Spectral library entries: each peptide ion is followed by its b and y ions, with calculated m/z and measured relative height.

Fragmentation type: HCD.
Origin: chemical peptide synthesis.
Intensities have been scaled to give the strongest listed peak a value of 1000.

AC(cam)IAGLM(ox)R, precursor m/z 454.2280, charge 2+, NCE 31
175.119/80 [y1]
232.075/1000 [b2]
322.154/30 [y2]
345.159/150 [b3]
418.710/50 [y7++]
435.238/30 [y3]
492.260/360 [y4]
563.297/870 [y5]
676.381/680 [y6]

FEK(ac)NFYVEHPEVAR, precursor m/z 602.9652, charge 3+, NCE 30
175.119/90 [y1]
246.156/30 [y2]
277.118/230 [b2]
286.164/100 [y5++]
345.224/70 [y3]
354.693/190 [y6++]
419.214/120 [y7++]
447.224/240 [b3]
468.749/230 [y8++]
474.267/30 [y4]
550.280/440 [y9++]
571.320/1000 [y5]
623.814/370 [y10++]
680.836/600 [y11++]
708.379/330 [y6]
765.889/870 [y12++]
830.410/190 [y13++]
837.421/440 [y7]
936.490/290 [y8]
1099.553/180 [y9]
1246.621/70 [y10]

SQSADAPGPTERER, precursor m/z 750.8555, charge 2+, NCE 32
175.119/70 [y1]
216.098/70 [b2]
303.130/20 [b3]
422.717/20 [y7++]
460.263/20 [y3]
471.244/100 [y8++]
489.194/20 [b5]
506.762/1000 [y9++]
564.276/20 [y10++]
643.310/30 [y12++]
844.427/10 [y7]
941.480/60 [y8]
1012.517/20 [y9]
1326.592/30 [b13]

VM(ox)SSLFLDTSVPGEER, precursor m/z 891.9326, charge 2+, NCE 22
175.119/20 [y1]
247.111/100 [b2]
304.162/30 [y2]
334.143/40 [b3]
421.175/40 [b4]
490.226/20 [y4]
534.259/80 [b5]
587.278/1000 [y5]
681.328/80 [b6]
686.347/90 [y6]
773.379/90 [y7]
794.412/70 [b7]
842.398/10 [y15++]
874.427/120 [y8]
909.439/60 [b8]
989.453/240 [y9]
1010.486/40 [b9]
1097.518/30 [b10]
1102.537/210 [y10]
1196.587/110 [b11]
1249.606/230 [y11]
1362.690/50 [y12]
1449.722/30 [y13]
1536.754/120 [y14]

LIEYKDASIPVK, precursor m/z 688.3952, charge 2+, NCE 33
147.113/430 [y1]
227.175/510 [b2]
246.181/110 [y2]
343.234/1000 [y3]
356.218/260 [b3]
429.258/50 [y8++]
456.318/60 [y4]
510.790/100 [y9++]
519.281/30 [b4]
543.350/50 [y5]
575.311/140 [y10++]
614.387/110 [y6]
631.853/150 [y11++]
647.376/20 [b5]
729.414/250 [y7]
762.403/60 [b6]
833.440/30 [b7]
857.509/180 [y8]
920.472/80 [b8]
1020.572/170 [y9]
1033.556/100 [b9]
1149.615/240 [y10]
1229.678/10 [b11]

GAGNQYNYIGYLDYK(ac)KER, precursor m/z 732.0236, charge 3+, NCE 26
129.066/120 [b2]
175.119/30 [y1]
186.087/50 [b3]
300.130/150 [b4]
304.162/60 [y2]
383.216/50 [y5++]
428.189/50 [b5]
440.730/20 [y6++]
497.272/60 [y7++]
578.803/50 [y8++]
607.314/360 [y9++]
663.856/310 [y10++]
745.388/300 [y11++]
765.425/80 [y5]
802.409/630 [y12++]
880.452/120 [y6]
883.941/1000 [y13++]
947.970/300 [y14++]
993.536/80 [y7]
1004.992/60 [y15++]
1033.503/190 [y16++]
1213.621/220 [y9]
1326.705/50 [y10]

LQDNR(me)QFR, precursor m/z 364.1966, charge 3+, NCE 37
175.119/520 [y1]
242.150/30 [b2]
310.685/70 [y4++]
322.187/190 [y2]
367.706/1000 [y5++]
425.220/270 [y6++]
450.246/240 [y3]
489.249/220 [y7++]

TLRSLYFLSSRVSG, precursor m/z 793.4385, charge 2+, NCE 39
163.071/200 [y2]
215.139/420 [b2]
371.240/390 [b3]
441.248/320 [b7++]
505.273/180 [y5]
571.356/160 [b5]
592.305/380 [y6]
662.872/370 [b11++]
705.389/400 [y7]
734.420/440 [b6]
742.915/190 [y13++]
852.457/630 [y8]
881.488/790 [b7]
994.572/320 [b8]
1015.521/770 [y9]
1081.604/140 [b9]
1128.605/360 [y10]
1215.637/1000 [y11]